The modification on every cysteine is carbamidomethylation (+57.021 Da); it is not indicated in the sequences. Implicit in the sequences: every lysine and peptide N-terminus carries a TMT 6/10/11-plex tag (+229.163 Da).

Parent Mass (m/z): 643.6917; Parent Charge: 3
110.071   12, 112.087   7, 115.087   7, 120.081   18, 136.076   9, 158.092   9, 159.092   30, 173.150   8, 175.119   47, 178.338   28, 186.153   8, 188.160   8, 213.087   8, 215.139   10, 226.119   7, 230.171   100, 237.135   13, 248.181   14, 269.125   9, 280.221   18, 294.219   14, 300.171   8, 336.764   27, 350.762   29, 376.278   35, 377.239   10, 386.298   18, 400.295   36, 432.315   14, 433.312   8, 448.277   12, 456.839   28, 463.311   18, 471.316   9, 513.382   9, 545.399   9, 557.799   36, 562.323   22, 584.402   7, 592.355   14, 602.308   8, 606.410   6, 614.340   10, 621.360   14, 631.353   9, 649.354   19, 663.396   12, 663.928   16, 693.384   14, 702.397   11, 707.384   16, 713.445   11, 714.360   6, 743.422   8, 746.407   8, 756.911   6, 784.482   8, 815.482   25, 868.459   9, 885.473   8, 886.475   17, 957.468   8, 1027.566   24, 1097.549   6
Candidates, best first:
1) FANSPRPDLWVLER	high
Modifications: only the fixed ones
Molecular formula: C86[13C]4H138N23[15N]O23
Theoretical neutral mass: 1928.0471 Da
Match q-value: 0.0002
Stretches of unproven order: P7-D8, L12-E13
Marked peaks:
112.087 imm. R-NH3
120.081 imm. F
158.092 y1-NH3
159.092 imm. W
175.119 y1
230.171 whole tag
377.239 b1
448.277 b2
557.799 b8(2+)
562.323 b3
614.340 b9(2+)
621.360 a4
631.353 b4-H2O
649.354 b4
702.397 y5
707.384 b10(2+)
746.407 b5
756.911 b11(2+)
815.482 y6
885.473 b6-NH3
1027.566 y8
1097.549 b8-NH3
Further peaks fit a co-eluting peptide: VAAIEALNDGELQK, 3+, precursor 643.71. Ions: y1 376.278, b3 471.316, b4 584.402, b5 713.445, b6 784.482

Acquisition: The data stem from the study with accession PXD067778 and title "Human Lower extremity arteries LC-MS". Organism(s): Homo sapiens. The proteins underwent trypsin digestion. Recorded with HCD fragmentation (instrument: TripleTOF 5600).